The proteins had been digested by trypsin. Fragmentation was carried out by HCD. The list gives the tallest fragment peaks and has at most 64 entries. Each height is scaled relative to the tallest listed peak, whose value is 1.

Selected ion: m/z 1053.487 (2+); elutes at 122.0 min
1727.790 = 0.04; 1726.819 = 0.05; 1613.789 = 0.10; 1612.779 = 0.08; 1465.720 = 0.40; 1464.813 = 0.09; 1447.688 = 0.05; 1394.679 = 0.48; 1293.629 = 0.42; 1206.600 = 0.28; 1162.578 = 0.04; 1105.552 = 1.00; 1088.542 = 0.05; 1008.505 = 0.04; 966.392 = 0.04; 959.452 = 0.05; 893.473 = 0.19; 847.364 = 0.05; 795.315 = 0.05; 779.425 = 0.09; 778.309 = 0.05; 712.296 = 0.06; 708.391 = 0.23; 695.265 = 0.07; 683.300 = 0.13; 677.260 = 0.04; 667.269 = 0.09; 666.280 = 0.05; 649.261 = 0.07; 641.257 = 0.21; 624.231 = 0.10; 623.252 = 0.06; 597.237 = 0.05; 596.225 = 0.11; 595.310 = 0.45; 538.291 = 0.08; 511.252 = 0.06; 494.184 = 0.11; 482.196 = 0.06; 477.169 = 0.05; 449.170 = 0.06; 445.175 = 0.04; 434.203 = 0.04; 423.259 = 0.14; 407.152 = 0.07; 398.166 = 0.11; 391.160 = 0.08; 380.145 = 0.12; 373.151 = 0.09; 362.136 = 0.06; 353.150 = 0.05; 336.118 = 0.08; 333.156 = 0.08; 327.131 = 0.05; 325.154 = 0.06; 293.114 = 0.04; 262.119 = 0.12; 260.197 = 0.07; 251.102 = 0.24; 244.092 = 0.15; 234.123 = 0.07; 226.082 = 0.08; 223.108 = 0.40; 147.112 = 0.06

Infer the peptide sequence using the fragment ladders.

The precursor ion at m/z 1053.487 carries charge 2+, so its neutral mass is 2104.959 Da.

y ions in order from the C-terminus, measured from water plus a proton (19.018):
y1 147.112: +128.094 = K
y2 260.197: +113.085 = L/I
y3 423.259: +163.062 = Y
y4 538.291: +115.032 = D
y5 595.310: +57.019 = G
y6 708.391: +113.081 = L/I
y7 779.425: +71.034 = A
y8 893.473: +114.048 = N
y9 1008.505: +115.032 = D
y10 1105.552: +97.047 = P
y11 1206.600: +101.048 = T
y12 1293.629: +87.029 = S
y13 1394.679: +101.050 = T
y14 1465.720: +71.041 = A
y15 1612.779: +147.059 = F
y16 1726.819: +114.040 = N
What remains between the final y ion and the whole peptide (MH+)? 379.15 = residues not identified by this step

b-ion ladder, read starting at the N-terminus, from a single proton (1.007):
b2 251.102: +250.095 = possibly S + Y
b3 380.145: +129.043 = E
b4 494.184: +114.039 = N
b5 641.257: +147.073 = F
b6 712.296: +71.039 = A

That gives <gap 250.095>ENFATSTPDNALGDYLK; these steps do not settle the rest. L = Leu or Ile.

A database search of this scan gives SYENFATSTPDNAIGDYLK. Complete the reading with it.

250.095 Da is SY, whose residues add up to 250.095.
Its calculated mass is 2104.959 Da, and the precursor gives 2104.959.

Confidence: firm, 99%
Assigned peaks: 147.112: y1 +K, 260.197: y2 +L, 423.259: y3 +Y, 538.291: y4 +D, 595.310: y5 +G, 708.391: y6 +I, 779.425: y7 +A, 893.473: y8 +N, 1008.505: y9 +D, 1105.552: y10 +P, 1206.600: y11 +T, 1293.629: y12 +S, 1394.679: y13 +T, 1465.720: y14 +A, 1612.779: y15 +F, 1726.819: y16 +N, 251.102: b2 +SY, 380.145: b3 +E, 494.184: b4 +N, 641.257: b5 +F, 712.296: b6 +A, 1088.542: y10-NH3, 1447.688: y14-H2O, 362.136: b3-H2O, 477.169: b4-NH3, 623.252: b5-H2O, 624.231: b5-NH3, 695.265: b6-NH3, 795.315: b7-H2O, 223.108: a2, 226.082: internal EN-H2O, 234.123: internal NF-CO, 244.092: internal EN, 262.119: internal NF, 293.114: internal YE, 327.131: internal PDN, 333.156: internal NFA, 336.118: internal GDY, 373.151: internal ENF-H2O, 391.160: internal ENF, 398.166: internal PDNA, 434.203: internal NFAT, 511.252: internal PDNAI, 1613.789: y15 13C